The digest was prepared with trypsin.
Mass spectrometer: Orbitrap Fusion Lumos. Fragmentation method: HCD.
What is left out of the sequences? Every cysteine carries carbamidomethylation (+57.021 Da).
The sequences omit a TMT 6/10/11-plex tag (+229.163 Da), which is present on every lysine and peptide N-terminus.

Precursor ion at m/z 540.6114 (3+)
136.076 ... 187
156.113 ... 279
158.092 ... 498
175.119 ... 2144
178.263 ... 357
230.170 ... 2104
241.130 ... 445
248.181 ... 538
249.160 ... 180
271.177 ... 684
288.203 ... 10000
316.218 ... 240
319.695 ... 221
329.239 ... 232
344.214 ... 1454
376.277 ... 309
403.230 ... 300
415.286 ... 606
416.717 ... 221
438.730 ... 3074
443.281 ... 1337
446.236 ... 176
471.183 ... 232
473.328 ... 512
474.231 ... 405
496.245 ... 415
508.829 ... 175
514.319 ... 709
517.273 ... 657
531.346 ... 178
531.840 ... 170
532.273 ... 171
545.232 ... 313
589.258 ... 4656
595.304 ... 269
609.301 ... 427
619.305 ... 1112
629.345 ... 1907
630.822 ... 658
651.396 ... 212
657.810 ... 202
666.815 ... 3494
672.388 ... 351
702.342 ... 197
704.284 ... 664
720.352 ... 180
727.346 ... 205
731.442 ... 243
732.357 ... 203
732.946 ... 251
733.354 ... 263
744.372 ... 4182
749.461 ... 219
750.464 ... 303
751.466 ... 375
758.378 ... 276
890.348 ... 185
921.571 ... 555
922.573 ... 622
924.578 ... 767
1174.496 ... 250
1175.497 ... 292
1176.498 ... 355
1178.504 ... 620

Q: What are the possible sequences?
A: NVADDTRSEDLR
Assignment confidence: secure, 99%
Not ruled out: none found

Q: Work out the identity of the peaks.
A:
* 175.12 = y1
* 288.20 = y2
* 403.23 = y3
* 532.27 = y4
* 619.31 = y5
* 438.73 = y7^2
* 496.25 = y8^2
* 344.21 = b1
* 443.28 = b2
* 514.32 = b3
* 629.35 = b4
* 744.37 = b5
* 609.30 = b9^2
* 666.82 = b10^2
* 158.09 = y1-17
* 271.18 = y2-17
* 758.38 = y6-17
* 727.35 = b5-17
* 657.81 = b10-18^2
* 316.22 = a1
* 415.29 = a2
* 474.23 = internal TRSE
* 230.17 = cleaved tag

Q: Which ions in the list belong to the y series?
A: y1, y2, y3, y4, y5, y7 and y8.

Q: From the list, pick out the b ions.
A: b1, b2, b3, b4, b5, b9 and b10.